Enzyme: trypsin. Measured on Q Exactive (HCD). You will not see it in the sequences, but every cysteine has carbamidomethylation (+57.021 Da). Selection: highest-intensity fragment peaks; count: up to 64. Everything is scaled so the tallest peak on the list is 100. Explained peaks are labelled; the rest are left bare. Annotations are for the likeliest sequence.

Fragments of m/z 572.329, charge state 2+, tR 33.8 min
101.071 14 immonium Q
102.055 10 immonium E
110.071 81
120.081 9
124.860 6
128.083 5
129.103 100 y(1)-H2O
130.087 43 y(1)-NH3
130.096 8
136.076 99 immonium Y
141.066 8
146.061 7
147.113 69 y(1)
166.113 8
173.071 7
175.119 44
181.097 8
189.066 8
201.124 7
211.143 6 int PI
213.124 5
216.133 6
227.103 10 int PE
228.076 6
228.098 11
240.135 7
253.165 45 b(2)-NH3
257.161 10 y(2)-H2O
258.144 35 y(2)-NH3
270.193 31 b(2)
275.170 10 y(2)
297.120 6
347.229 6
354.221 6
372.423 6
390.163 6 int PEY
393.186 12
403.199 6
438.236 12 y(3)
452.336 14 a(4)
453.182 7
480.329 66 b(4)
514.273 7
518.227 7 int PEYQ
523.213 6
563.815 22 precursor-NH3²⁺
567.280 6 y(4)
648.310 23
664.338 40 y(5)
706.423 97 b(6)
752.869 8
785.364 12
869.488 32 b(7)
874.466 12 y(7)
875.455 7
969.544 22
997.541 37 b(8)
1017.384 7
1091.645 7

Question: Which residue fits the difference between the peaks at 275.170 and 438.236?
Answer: A gap of 163.066 fits tyrosine (Y), residue mass 163.063.

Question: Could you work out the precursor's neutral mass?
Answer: Take the m/z, subtract 1.00728, multiply what remains by 2, and you get 1142.643 Da.

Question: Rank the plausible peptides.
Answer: {"IRPIPEYQK": "99%"}

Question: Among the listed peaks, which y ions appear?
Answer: y1, y2, y3, y4, y5 and y7.

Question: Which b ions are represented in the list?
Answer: b2, b4, b6, b7 and b8.